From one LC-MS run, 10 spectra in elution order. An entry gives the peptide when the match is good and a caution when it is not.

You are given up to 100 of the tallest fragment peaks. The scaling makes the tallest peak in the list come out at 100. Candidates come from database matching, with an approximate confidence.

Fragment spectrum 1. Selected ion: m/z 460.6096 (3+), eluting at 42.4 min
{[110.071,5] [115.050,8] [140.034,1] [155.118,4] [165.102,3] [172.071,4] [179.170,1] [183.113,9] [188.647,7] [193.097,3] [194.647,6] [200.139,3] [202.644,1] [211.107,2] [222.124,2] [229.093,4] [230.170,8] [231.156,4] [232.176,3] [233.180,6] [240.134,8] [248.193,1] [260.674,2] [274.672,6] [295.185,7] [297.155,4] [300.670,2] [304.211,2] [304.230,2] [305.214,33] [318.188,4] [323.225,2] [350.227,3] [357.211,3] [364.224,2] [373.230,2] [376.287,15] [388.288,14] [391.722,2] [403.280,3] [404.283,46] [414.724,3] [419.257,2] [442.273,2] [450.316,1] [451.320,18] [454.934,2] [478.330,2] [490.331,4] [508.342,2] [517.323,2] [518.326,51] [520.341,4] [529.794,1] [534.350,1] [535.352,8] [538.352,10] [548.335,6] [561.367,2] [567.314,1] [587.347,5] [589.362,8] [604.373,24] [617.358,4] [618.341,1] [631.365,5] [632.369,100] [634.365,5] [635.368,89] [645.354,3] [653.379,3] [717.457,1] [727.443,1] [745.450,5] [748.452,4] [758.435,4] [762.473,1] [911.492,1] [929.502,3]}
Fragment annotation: {"GG internal": 115.05, "GN internal": 172.07, "LD(-h2o)-CO internal": 183.11, "LD(-h2o) internal": 211.11, "GGN internal": 229.09, "y2-H2O++": 260.67, "cleaved tag": 305.21, "y3++": 318.19, "a1+": 376.29, "b1+": 404.28, "y1+": 451.32, "precursor-NH3+++": 454.93, "a3+": 490.33, "b3+": 518.33, "y2-H2O+": 520.34, "y2+": 538.35, "a4+": 604.37, "y3-H2O+": 617.36, "y3-NH3+": 618.34, "b4+": 632.37, "y3+": 635.37, "a5+": 717.46, "b5-H2O+": 727.44, "b5+": 745.45, "y4+": 748.45, "b7-H2O+": 911.49, "b7+": 929.50}
Proposed peptides:
  (tmtpro)-VGGNLD(-h2o)SK(tmtpro), 0.60
  (tmtpro)-VGGNLDS(-h2o)K(tmtpro), 0.30

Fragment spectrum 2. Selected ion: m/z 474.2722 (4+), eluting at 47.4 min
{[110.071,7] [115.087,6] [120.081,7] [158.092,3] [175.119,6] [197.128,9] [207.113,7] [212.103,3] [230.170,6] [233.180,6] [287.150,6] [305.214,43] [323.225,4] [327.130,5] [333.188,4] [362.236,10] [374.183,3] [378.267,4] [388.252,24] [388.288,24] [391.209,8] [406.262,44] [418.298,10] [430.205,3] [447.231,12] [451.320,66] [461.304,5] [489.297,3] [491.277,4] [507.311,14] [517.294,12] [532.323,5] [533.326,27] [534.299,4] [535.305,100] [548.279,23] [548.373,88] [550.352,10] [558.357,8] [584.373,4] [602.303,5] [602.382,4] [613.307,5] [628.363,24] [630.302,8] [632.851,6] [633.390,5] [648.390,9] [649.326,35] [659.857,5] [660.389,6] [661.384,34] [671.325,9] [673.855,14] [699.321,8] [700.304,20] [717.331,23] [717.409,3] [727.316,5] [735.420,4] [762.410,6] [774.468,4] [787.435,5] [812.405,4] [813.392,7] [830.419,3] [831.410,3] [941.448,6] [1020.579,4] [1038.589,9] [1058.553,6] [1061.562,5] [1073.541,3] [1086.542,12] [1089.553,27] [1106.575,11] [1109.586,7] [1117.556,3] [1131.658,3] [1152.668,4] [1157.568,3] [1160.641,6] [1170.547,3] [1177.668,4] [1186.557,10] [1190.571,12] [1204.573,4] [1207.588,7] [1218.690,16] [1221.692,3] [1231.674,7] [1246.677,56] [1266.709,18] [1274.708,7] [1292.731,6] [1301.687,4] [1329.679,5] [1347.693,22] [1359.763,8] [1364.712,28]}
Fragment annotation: {"imm(F)": 120.08, "cleaved tag": 305.21, "a1+": 378.27, "SFR internal": 391.21, "b1+": 406.26, "y1+": 451.32, "a2+": 507.31, "b2-H2O+": 517.29, "b2+": 535.31, "y2+": 548.37, "y3-NH3+": 628.36, "b3+": 648.39, "b9++": 673.86, "b4-H2O+": 717.41, "b4+": 735.42, "b6-H2O+": 1020.58, "b6+": 1038.59, "b8-H2O+": 1231.67, "y8+": 1246.68, "b9-NH3+": 1329.68, "y9+": 1359.76}
Proposed peptides:
  (tmtpro)-TEISFRPND(-h2o)PK(tmtpro), 0.75
  (tmtpro)-TEIS(-h2o)FRPNDPK(tmtpro), 0.10
  none of these, 0.15
Protein match: Sodium/potassium-transporting ATPase subunit beta-1 (Atp1b1, P07340)

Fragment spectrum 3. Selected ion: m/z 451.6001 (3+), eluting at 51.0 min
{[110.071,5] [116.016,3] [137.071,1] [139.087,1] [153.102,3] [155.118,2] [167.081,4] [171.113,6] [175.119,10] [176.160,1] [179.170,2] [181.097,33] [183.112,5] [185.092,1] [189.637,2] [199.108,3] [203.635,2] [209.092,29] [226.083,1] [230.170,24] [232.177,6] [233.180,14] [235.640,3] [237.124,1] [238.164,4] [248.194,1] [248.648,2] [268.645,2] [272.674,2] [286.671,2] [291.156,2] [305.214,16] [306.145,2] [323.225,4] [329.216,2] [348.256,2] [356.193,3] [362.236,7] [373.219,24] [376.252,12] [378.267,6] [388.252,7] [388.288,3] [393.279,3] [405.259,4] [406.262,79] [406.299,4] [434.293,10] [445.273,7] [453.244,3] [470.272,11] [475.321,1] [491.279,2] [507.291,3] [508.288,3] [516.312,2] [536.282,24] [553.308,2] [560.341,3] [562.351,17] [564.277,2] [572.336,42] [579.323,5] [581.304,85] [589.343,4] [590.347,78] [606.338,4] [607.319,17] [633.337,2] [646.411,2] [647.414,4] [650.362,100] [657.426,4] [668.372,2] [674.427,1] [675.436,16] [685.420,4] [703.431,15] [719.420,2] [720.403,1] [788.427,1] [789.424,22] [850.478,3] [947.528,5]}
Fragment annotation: {"PT(-h2o)-CO internal": 153.10, "PS-H2O internal": 167.08, "PT-CO internal": 171.11, "y1+": 175.12, "PT(-h2o) internal": 181.10, "PS internal": 185.09, "PT internal": 199.11, "y4++": 235.64, "y5-NH3++": 268.65, "cleaved tag": 305.21, "y3-NH3+": 356.19, "y3+": 373.22, "a1+": 378.27, "b1+": 406.26, "y4-NH3+": 453.24, "y4+": 470.27, "a2+": 475.32, "y5-NH3+": 536.28, "y5+": 553.31, "a3+": 562.35, "b3-H2O+": 572.34, "b3+": 590.35, "y6-NH3+": 633.34, "y6+": 650.36, "a4+": 675.44, "b4-H2O+": 685.42, "b4+": 703.43, "y8+": 850.48, "y9+": 947.53}
Proposed peptides:
  (tmtpro)-TPSLPT(-h2o)PPTR, 0.90

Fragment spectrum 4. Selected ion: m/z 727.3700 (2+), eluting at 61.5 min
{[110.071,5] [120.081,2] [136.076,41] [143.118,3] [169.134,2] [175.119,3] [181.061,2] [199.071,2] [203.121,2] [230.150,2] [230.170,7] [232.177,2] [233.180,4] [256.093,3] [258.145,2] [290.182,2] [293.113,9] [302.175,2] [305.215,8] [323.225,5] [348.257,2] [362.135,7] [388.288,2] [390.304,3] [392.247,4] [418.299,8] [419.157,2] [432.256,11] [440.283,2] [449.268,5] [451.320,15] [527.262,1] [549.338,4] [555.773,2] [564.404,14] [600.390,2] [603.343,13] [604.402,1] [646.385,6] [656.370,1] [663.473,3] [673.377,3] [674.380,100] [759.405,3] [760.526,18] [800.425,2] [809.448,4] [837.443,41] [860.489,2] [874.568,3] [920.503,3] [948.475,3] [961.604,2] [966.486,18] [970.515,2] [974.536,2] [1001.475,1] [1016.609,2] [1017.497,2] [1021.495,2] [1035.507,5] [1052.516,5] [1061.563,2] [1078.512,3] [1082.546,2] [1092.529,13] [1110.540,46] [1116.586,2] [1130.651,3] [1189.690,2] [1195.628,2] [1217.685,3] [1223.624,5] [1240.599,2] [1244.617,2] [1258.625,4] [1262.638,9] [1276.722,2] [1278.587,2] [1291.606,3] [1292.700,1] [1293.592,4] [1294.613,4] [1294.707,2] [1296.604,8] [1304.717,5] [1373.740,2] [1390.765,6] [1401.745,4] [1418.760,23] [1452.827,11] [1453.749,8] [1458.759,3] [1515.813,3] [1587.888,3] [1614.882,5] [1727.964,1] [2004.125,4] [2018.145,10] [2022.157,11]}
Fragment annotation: none made
Proposed peptides: unidentified

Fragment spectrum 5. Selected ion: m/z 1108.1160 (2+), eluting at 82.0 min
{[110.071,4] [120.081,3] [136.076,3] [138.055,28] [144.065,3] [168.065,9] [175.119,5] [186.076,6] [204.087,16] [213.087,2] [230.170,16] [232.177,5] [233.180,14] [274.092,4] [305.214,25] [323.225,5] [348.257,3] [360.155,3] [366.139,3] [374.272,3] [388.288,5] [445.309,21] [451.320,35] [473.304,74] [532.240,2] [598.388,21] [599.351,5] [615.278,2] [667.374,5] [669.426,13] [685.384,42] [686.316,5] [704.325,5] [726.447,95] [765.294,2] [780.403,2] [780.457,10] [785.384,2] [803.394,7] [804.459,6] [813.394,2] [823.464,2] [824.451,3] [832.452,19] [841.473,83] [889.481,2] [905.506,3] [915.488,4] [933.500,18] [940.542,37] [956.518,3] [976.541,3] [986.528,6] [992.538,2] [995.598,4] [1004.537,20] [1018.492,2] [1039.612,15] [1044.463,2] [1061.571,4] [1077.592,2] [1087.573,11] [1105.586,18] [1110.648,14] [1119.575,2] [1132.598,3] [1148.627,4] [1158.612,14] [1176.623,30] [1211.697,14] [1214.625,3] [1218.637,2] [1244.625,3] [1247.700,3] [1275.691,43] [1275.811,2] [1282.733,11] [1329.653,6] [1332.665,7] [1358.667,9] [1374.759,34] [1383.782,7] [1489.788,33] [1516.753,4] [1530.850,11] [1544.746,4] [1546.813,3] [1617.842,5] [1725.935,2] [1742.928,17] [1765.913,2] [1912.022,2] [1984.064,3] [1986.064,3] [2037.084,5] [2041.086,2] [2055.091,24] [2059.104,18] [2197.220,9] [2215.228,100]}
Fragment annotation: {"imm(F)": 120.08, "PD internal": 213.09, "cleaved tag": 305.21, "PDF internal": 360.16, "a1+": 374.27, "a2+": 445.31, "y1+": 451.32, "b2+": 473.30, "PDFTA internal": 532.24, "y2+": 598.39, "b4-H2O+": 667.37, "y3+": 669.43, "b4+": 685.38, "y4+": 726.45, "a5+": 804.46, "y5-H2O+": 823.46, "y5-NH3+": 824.45, "b5+": 832.45, "y5+": 841.47, "a6+": 905.51, "b6-H2O+": 915.49, "b6+": 933.50, "y6+": 940.54, "a7+": 976.54, "b7-H2O+": 986.53, "b7+": 1004.54, "y7+": 1039.61, "a8+": 1077.59, "b8-H2O+": 1087.57, "b8+": 1105.59, "y8+": 1110.65, "a9+": 1148.63, "b9-H2O+": 1158.61, "b9+": 1176.62, "y9+": 1211.70, "a10+": 1247.70, "b10+": 1275.69, "y10+": 1282.73, "b11+": 1374.76, "y11+": 1383.78, "b12+": 1489.79, "y12+": 1530.85, "b13+": 1546.81, "b14+": 1617.84, "y14+": 1742.93, "precursor+": 2215.23}
Proposed peptides:
  (tmtpro)-PAPDFTATAVVDGAFK(tmtpro), 0.99

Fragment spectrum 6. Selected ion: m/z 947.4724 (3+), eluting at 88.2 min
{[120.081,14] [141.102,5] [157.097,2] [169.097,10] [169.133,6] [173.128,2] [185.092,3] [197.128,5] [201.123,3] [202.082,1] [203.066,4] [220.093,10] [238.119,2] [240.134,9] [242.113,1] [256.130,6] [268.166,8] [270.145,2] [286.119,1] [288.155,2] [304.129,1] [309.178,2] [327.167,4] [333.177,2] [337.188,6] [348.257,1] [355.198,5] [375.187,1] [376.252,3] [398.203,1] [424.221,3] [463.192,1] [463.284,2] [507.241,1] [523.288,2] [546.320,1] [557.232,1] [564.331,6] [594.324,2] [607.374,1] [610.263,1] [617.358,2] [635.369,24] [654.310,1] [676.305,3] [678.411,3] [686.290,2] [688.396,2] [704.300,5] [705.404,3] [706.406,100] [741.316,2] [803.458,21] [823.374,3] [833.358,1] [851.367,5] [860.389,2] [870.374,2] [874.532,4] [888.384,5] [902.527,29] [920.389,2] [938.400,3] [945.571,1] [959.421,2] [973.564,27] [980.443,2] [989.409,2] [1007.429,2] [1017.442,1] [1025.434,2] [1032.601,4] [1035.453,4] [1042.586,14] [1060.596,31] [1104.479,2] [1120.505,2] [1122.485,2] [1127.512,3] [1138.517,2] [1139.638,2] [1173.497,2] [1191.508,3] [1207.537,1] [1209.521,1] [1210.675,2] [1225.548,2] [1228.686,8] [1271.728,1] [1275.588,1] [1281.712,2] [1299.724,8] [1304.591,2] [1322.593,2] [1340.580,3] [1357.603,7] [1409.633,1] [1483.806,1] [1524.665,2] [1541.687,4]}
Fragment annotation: {"imm(F)": 120.08, "AP-CO internal": 141.10, "SP-CO internal": 157.10, "AP internal": 169.10, "PV-CO internal": 169.13, "SL-CO internal": 173.13, "SP internal": 185.09, "PV internal": 197.13, "SL internal": 201.12, "y2-H2O+": 202.08, "y2-NH3+": 203.07, "y2+": 220.09, "ASP-H2O internal": 238.12, "AAP internal": 240.13, "SPG internal": 242.11, "ASP internal": 256.13, "APV internal": 268.17, "SSL-H2O internal": 270.15, "SSL internal": 288.16, "ASPA internal": 327.17, "y3+": 333.18, "PAAP internal": 337.19, "a1+": 348.26, "PVAS internal": 355.20, "SSLS internal": 375.19, "b1+": 376.25, "PAAPS internal": 424.22, "b2+": 463.28, "y5+": 507.24, "PVASPA internal": 523.29, "b3-H2O+": 546.32, "b3+": 564.33, "a4+": 607.37, "b4-H2O+": 617.36, "b4+": 635.37, "y6+": 654.31, "a5+": 678.41, "b5-H2O+": 688.40, "b5+": 706.41, "b6+": 803.46, "a7+": 874.53, "b7+": 902.53, "a8+": 945.57, "b8+": 973.56, "a9+": 1032.60, "b9-H2O+": 1042.59, "b9+": 1060.60, "b10-H2O+": 1139.64, "b11-H2O+": 1210.68, "b11+": 1228.69, "a12+": 1271.73, "b12-H2O+": 1281.71, "b12+": 1299.72, "y15-NH3+": 1340.58, "y15+": 1357.60, "b14+": 1483.81, "y17-NH3+": 1524.67, "y17+": 1541.69}
Proposed peptides:
  (tmtpro)-ASTAAPVASPAAPSPGSSGGGGFFSSLSN, 0.99
Protein match: Synapsin-1 (Syn1, P09951) | Cleavage: one end was not made by the enzyme

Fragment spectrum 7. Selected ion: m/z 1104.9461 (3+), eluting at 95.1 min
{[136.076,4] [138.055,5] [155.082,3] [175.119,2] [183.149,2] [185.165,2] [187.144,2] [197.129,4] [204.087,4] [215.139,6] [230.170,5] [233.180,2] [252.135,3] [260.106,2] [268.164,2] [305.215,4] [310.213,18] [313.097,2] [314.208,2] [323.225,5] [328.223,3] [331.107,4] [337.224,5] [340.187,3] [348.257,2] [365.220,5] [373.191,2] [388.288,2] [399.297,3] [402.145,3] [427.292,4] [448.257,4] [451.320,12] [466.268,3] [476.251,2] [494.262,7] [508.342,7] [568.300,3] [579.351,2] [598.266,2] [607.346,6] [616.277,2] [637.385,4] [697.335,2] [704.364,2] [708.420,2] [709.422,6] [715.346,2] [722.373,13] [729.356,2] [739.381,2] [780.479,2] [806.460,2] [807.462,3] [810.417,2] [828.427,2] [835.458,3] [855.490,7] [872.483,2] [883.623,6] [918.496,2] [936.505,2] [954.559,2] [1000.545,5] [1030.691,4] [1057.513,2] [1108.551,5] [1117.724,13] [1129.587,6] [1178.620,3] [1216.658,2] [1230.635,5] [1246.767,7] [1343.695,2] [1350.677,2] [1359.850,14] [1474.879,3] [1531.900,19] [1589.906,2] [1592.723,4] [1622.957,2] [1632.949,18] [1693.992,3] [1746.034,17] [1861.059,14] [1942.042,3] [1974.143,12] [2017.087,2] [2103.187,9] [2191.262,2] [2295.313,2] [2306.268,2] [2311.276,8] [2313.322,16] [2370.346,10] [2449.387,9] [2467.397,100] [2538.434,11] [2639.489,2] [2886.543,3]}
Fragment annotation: {"PG internal": 155.08, "a2+": 187.14, "b2-H2O+": 197.13, "b2+": 215.14, "PGP internal": 252.14, "VC(cam) internal": 260.11, "GPL internal": 268.16, "cleaved tag": 305.22, "b3-H2O+": 310.21, "TLV internal": 314.21, "b3+": 328.22, "PLE internal": 340.19, "PGPL internal": 365.22, "LVC(cam) internal": 373.19, "a4+": 399.30, "b4+": 427.29, "y1+": 451.32, "PGPLE internal": 494.26, "PLELD internal": 568.30, "PGPLEL internal": 607.35, "b8-H2O+": 828.43, "y2+": 883.62, "y3+": 1030.69, "y4+": 1117.72, "y5+": 1246.77, "y6+": 1359.85, "y7+": 1474.88, "y8+": 1531.90, "y9+": 1632.95, "y10+": 1746.03, "y11+": 1861.06, "y12+": 1974.14, "y13+": 2103.19, "y15-H2O+": 2295.31, "y15+": 2313.32, "y16+": 2370.35, "y17-H2O+": 2449.39, "y17+": 2467.40, "y18+": 2538.43, "y19+": 2639.49, "y21+": 2886.54}
Proposed peptides:
  LTLVC(cam)STAPGPLELDLTGDLESFK(tmtpro)K(tmtpro), 0.99
Protein match: Rho GDP-dissociation inhibitor 1 (Arhgdia, Q5XI73)

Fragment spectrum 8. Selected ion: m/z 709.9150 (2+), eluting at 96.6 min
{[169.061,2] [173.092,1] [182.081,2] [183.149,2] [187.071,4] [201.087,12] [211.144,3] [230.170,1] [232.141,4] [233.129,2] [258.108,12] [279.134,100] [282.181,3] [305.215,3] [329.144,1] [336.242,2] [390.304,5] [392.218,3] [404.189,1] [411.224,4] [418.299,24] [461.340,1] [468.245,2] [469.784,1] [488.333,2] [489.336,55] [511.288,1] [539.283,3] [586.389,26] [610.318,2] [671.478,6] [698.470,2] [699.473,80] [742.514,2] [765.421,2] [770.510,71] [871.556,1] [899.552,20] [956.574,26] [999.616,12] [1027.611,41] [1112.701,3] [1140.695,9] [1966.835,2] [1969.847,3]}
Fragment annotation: {"EG-H2O internal": 169.06, "AE-CO internal": 173.09, "y1+": 182.08, "PL-CO internal": 183.15, "EG internal": 187.07, "AE internal": 201.09, "PL internal": 211.14, "AEG internal": 258.11, "y2+": 279.13, "APL internal": 282.18, "cleaved tag": 305.22, "AEGA internal": 329.14, "a1+": 390.30, "y3+": 392.22, "PLAE internal": 411.22, "b1+": 418.30, "a2+": 461.34, "PLAEG internal": 468.25, "b2+": 489.34, "PLAEGA internal": 539.28, "b3+": 586.39, "a4+": 671.48, "b4+": 699.47, "a5+": 742.51, "b5+": 770.51, "a6+": 871.56, "b6+": 899.55, "b7+": 956.57, "a8+": 999.62, "b8+": 1027.61, "a9+": 1112.70, "b9+": 1140.70}
Proposed peptides:
  (tmtpro)-IAPLAEGALPY, 0.99
Protein match: Electrogenic aspartate/glutamate antiporter SLC25A12, mitochondrial (Slc25a12, F1LX07) | Cleavage: one end was not made by the enzyme

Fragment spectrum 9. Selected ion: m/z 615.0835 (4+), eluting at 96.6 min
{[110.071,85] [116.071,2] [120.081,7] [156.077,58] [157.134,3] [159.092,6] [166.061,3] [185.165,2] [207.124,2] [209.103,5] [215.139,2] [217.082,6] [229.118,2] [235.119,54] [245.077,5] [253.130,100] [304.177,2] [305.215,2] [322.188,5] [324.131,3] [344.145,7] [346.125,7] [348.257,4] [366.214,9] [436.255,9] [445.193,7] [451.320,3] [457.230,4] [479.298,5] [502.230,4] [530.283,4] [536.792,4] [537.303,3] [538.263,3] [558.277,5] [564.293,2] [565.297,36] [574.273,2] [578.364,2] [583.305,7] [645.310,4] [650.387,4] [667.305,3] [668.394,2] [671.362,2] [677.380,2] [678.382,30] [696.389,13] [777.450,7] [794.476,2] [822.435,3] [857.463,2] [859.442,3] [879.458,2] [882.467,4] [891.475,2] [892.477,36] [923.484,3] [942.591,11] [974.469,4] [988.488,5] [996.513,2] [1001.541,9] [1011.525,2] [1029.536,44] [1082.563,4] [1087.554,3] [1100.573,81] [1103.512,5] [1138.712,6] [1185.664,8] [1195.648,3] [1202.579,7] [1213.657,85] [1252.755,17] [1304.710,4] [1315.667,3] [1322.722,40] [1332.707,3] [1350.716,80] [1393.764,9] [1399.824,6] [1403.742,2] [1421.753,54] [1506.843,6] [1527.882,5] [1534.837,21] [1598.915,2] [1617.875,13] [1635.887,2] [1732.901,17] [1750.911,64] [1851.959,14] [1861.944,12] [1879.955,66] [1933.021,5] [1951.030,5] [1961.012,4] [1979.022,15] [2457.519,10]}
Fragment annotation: {"imm(H)": 110.07, "y1+": 156.08, "HA internal": 209.10, "LT internal": 215.14, "TD internal": 217.08, "EV internal": 229.12, "y2-H2O+": 235.12, "DE internal": 245.08, "y2+": 253.13, "cleaved tag": 305.22, "HAL internal": 322.19, "DHA internal": 324.13, "DEV internal": 344.15, "TDE internal": 346.13, "y3+": 366.21, "b1+": 436.26, "TDEV internal": 445.19, "EIVD internal": 457.23, "y4+": 479.30, "a2+": 537.30, "b2+": 565.30, "y5+": 578.36, "a3+": 650.39, "b3+": 678.38, "b4+": 777.45, "y7+": 822.44, "b5+": 892.48, "y8+": 923.48, "a6+": 1001.54, "b6+": 1029.54, "b7-H2O+": 1082.56, "b7+": 1100.57, "a8+": 1185.66, "b8-H2O+": 1195.65, "b8+": 1213.66, "a9+": 1322.72, "b9-H2O+": 1332.71, "b9+": 1350.72, "a10+": 1393.76, "b10-H2O+": 1403.74, "b10+": 1421.75, "a11+": 1506.84, "b11+": 1534.84, "b12-H2O+": 1617.88, "b12+": 1635.89, "b13-H2O+": 1732.90, "b13+": 1750.91, "a14+": 1851.96, "b14-H2O+": 1861.94, "b14+": 1879.96, "a15+": 1951.03, "b15-H2O+": 1961.01, "b15+": 1979.02}
Proposed peptides:
  (tmtpro)-MEIVDHALHALTDEVIIPH, 0.99
Protein match: Catenin delta 1 (Ctnnd1, A0ABK0LIE1) | Cleavage: one end was not made by the enzyme

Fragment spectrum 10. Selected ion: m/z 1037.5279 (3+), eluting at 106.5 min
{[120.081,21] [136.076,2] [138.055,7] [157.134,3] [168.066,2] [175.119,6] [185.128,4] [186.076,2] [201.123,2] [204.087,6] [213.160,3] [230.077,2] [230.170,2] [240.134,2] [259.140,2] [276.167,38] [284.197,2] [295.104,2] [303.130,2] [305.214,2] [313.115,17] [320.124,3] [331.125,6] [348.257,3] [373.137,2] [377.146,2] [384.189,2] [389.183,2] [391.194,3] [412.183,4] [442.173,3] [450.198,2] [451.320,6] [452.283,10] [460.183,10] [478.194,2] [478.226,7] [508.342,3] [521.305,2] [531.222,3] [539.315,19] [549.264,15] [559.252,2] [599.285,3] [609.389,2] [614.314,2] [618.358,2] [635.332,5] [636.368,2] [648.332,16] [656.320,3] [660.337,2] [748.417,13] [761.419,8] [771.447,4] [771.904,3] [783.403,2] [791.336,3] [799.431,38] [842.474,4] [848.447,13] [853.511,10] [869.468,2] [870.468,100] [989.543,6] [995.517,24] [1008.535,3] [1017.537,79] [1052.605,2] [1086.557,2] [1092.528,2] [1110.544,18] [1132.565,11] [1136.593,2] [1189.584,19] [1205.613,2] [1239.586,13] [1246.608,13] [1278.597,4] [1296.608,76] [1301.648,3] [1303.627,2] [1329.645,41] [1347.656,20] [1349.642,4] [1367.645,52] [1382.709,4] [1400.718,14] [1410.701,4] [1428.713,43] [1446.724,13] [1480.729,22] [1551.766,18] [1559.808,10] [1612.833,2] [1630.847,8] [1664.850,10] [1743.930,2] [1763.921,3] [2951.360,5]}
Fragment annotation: {"imm(F)": 120.08, "imm(Y)": 136.08, "LA-CO internal": 157.13, "y1+": 175.12, "LA internal": 185.13, "TV internal": 201.12, "VL internal": 213.16, "N(deam)GG internal": 230.08, "y2-NH3+": 259.14, "y2+": 276.17, "VLA internal": 284.20, "cleaved tag": 305.21, "FN(deam)G internal": 320.12, "N(deam)GGT internal": 331.13, "AGED internal": 373.14, "FN(deam)GG internal": 377.15, "y3+": 391.19, "b1+": 452.28, "y4+": 478.23, "b2-H2O+": 521.31, "b2+": 539.32, "y5+": 549.26, "b3-H2O+": 618.36, "b3+": 636.37, "y6+": 648.33, "y7+": 761.42, "b4+": 799.43, "a5+": 842.47, "y8+": 848.45, "b5+": 870.47, "a6+": 989.54, "y9+": 995.52, "b6+": 1017.54, "y10-H2O+": 1092.53, "y10+": 1110.54, "b7+": 1132.57, "b8+": 1189.58, "y11+": 1239.59, "b9+": 1246.61, "y12-H2O+": 1278.60, "y12+": 1296.61, "b10-H2O+": 1329.65, "b10+": 1347.66, "y13-H2O+": 1349.64, "y13+": 1367.65, "b11-H2O+": 1428.71, "b11+": 1446.72, "y14+": 1480.73, "y15+": 1551.77, "b12+": 1559.81, "b13-H2O+": 1612.83, "b13+": 1630.85, "y16+": 1664.85, "b14+": 1743.93, "y17+": 1763.92}
Proposed peptides:
  (tmtpro)-FSPYAFN(deam)GGTVLAIAGEDFSIVASDTR, 0.99
Protein match: Proteasome subunit beta type-1 (Psmb1, P18421)

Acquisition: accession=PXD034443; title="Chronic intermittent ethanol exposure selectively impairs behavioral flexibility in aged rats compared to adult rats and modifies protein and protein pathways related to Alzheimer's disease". Sample species: Rattus norvegicus. Conditions of this sample: material: hippocampus; time: aged (70 weeks old at start); tmt mix: ethanol gavage and water gavage rats; fraction: 4. The proteins were cleaved with trypsin. The experiment used Q Exactive HF as its mass spectrometer.